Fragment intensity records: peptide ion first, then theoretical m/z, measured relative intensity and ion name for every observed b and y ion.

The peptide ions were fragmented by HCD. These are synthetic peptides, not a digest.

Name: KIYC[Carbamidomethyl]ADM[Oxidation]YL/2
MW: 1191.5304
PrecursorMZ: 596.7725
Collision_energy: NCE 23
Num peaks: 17
132.1019 24 y(1)
242.1863 6 b(2)
295.1652 45 y(2)
376.1758 5 b(6)++
405.2496 15 b(3)
442.2006 6 y(3)
449.6935 48 b(7)++
531.2252 12 b(8)++
557.2276 6 y(4)
565.2803 24 b(4)
628.2647 4 y(5)
636.3174 13 b(5)
751.3444 20 b(6)
788.2953 9 y(6)
898.3798 100 b(7)
951.3586 6 y(7)
1061.4431 54 b(8)

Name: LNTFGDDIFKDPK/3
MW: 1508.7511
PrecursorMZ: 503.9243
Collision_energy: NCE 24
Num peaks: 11
147.1128 4 y(1)
228.1343 21 b(2)
244.1656 100 y(2)
329.1819 6 b(3)
517.7613 5 y(9)++
591.2955 7 y(10)++
633.8037 7 b(11)++
634.3559 2 y(5)
641.8193 22 y(11)++
698.8408 14 y(12)++
1034.5153 3 y(9)

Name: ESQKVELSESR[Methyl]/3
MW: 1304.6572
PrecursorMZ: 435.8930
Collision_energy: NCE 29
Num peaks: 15
189.1346 8 y(1)
217.0819 7 b(2)
246.6243 5 y(4)++
276.1666 28 y(2)
303.1663 2 y(5)++
405.2092 36 y(3)
481.2693 7 y(8)++
492.2412 100 y(4)
572.3038 1 b(5)
588.8146 4 y(10)++
605.3253 30 y(5)
701.3464 7 b(6)
734.3679 14 y(6)
833.4363 8 y(7)
961.5313 1 y(8)

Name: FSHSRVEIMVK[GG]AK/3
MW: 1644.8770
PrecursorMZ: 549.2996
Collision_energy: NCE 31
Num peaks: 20
147.1128 19 y(1)
218.1499 12 y(2)
235.1077 18 b(2)
308.1535 4 b(5)++
357.6877 4 b(6)++
372.1666 4 b(3)
422.2090 35 b(7)++
460.2878 26 y(3)
478.7511 24 b(8)++
544.2713 15 b(9)++
559.3562 32 y(4)
594.3501 10 y(9)++
637.8661 90 y(10)++
690.3967 35 y(5)
706.3956 100 y(11)++
714.8745 5 b(11)++
749.9116 74 y(12)++
803.4808 12 y(6)
843.4108 14 b(7)
956.4948 10 b(8)